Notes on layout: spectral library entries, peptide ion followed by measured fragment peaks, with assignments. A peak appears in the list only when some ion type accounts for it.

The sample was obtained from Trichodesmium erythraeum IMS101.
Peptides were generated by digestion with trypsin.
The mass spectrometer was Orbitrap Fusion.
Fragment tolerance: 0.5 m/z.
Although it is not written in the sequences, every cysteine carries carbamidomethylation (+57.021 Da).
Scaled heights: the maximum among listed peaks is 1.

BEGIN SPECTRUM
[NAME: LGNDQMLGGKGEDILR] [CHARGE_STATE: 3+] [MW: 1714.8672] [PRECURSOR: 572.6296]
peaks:
  (944.43,1.00) "y9"
  (702.34,0.70) "y6"
  (945.41,0.54) "y9 M+1"
  (1057.52,0.50) "y10"
  (529.24,0.41) "y10^2+"
  (802.32,0.40) "y15^2+"
  (401.21,0.37) "y3"
  (703.35,0.32) "y6 M+1"
  (1058.52,0.29) "y10 M+1"
  (887.42,0.25) "y8"
  (175.14,0.24) "y1"
  (472.74,0.21) "y9^2+"
  (171.15,0.20) "b2"
  (1188.58,0.17) "y11"
  (773.41,0.16) "y14^2+"
  (594.81,0.16) "y11^2+"
  (143.08,0.16) "a2"
  (888.44,0.15) "y8 M+1"
  (716.34,0.15) "y13^2+"
  (830.37,0.14) "y7"
  (516.29,0.14) "y4"
  (659.31,0.13) "b6 or y12^2+"
  (511.12,0.13) "b5-17"
  (642.22,0.12) "b6-17"
  (288.07,0.11) "y2"
  (400.22,0.10) "b4"
  (444.69,0.10) "y8^2+"
END SPECTRUM
ID confidence: 99%

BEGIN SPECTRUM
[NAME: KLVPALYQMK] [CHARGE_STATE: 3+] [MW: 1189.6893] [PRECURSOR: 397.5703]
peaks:
  (136.05,1.00) "Y immonium"
  (341.29,0.92) "b3"
  (278.13,0.72) "y2"
  (569.21,0.64) "y4"
  (509.33,0.56) "b5"
  (323.25,0.50) "b3-18"
  (147.11,0.40) "y1"
  (388.17,0.32) "y3-18"
  (406.15,0.25) "y3"
  (242.14,0.21) "b2"
  (438.26,0.20) "b4"
  (313.23,0.18) "a3"
  (420.31,0.17) "b4-18"
  (682.27,0.14) "y5"
  (225.16,0.13) "b2-17"
  (224.17,0.10) "b2-18"
  (622.40,0.09) "b6"
  (393.17,0.09) "b7^2+"
END SPECTRUM
ID confidence: 99%

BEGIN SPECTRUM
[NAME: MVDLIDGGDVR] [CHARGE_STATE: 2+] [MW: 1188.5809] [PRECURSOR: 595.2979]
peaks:
  (274.16,1.00) "y2"
  (203.14,0.92) "a2"
  (959.42,0.86) "y9"
  (346.09,0.84) "b3"
  (618.24,0.76) "y6"
  (503.24,0.71) "y5"
  (731.35,0.64) "y7"
  (960.40,0.38) "y9 M+1"
  (844.41,0.38) "y8"
  (175.17,0.27) "y1"
  (732.31,0.22) "y7 M+1"
  (231.06,0.21) "b2"
  (586.30,0.20) "precursor-18^2+"
  (504.24,0.17) "y5 M+1"
  (619.24,0.16) "y6 M+1"
  (845.48,0.16) "y8 M+1"
  (431.19,0.13) "a4"
  (1058.50,0.12) "y10"
  (459.21,0.09) "b4"
  (157.08,0.08) "y1-18"
  (328.18,0.08) "b3-18"
  (1059.55,0.07) "y10 M+1"
  (1015.59,0.06) "b10"
  (601.24,0.06) "y6-17"
  (257.20,0.05) "y2-17"
END SPECTRUM
ID confidence: 99%

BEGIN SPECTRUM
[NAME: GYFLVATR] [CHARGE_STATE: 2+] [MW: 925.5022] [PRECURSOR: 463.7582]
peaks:
  (446.23,1.00) "y4"
  (559.34,0.77) "y5"
  (193.06,0.58) "a2"
  (706.33,0.48) "y6"
  (136.03,0.44) "Y immonium"
  (560.38,0.36) "y5 M+1"
  (175.10,0.30) "y1"
  (347.15,0.29) "y3"
  (447.21,0.29) "y4 M+1"
  (707.38,0.24) "y6 M+1"
  (221.11,0.20) "b2"
  (368.11,0.15) "b3"
  (428.21,0.14) "y4-18"
  (276.14,0.12) "y2"
  (259.13,0.11) "y2-17"
  (157.05,0.08) "y1-18"
END SPECTRUM
ID confidence: 99%